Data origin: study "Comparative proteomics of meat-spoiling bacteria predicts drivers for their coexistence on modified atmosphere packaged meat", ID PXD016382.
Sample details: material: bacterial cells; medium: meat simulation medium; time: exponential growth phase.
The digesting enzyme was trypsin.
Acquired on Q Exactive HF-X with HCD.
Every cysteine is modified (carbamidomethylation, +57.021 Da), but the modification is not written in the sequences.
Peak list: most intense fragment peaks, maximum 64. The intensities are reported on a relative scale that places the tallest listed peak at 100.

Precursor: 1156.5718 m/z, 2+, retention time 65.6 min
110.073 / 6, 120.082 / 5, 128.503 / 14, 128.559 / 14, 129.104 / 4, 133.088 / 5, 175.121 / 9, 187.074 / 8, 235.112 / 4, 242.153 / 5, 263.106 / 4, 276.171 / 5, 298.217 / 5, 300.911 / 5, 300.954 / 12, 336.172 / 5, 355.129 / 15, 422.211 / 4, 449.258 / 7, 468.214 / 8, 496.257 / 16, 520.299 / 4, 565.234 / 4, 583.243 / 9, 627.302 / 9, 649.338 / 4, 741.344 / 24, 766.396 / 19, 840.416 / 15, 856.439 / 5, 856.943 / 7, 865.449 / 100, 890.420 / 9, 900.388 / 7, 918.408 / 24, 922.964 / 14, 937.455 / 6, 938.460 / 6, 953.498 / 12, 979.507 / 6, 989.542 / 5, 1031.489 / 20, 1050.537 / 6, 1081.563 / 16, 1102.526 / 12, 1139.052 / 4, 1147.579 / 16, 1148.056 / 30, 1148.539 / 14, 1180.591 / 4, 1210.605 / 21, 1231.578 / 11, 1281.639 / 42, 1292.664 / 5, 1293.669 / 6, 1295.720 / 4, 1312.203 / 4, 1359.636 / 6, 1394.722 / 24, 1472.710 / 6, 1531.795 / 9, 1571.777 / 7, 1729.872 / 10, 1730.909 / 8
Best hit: (-17.03)-QGGELDPTHLAEQLVNMGYTR
Chance of being right: 99%
Modified residues: cyclisation to pyroglutamate on the N-terminus
Elemental formula: C99H154N28O34S
Calculated mass: 2311.0903 Da
Intensity explained: 77%
Cleavages seen: 16 of 20
Order taken from the database: Q1-E4, P7-T8
Peak annotations:
110.073  immonium H
175.121  y1
187.074  internal GE
242.153  internal QL
276.171  y2
336.172  internal PTH
355.129  b4
422.211  y3-NH3
449.258  internal PTHL
468.214  b5
496.257  y4
565.234  b6-H2O
583.243  b6
627.302  y5
649.338  internal PTHLAE
741.344  y6
766.396  y13++
840.416  y7
856.439  y15-H2O++
856.943  y15-NH3++
865.449  y15++
900.388  b9-H2O
918.408  b9
922.964  y16++
937.455  b18++
953.498  y8
979.507  y17++
1031.489  b10
1081.563  y9
1102.526  b11
1148.056  precursor-NH3++
1210.605  y10
1231.578  b12
1281.639  y11
1359.636  b13
1394.722  y12
1472.710  b14
1531.795  y13
1571.777  b15
1729.872  y15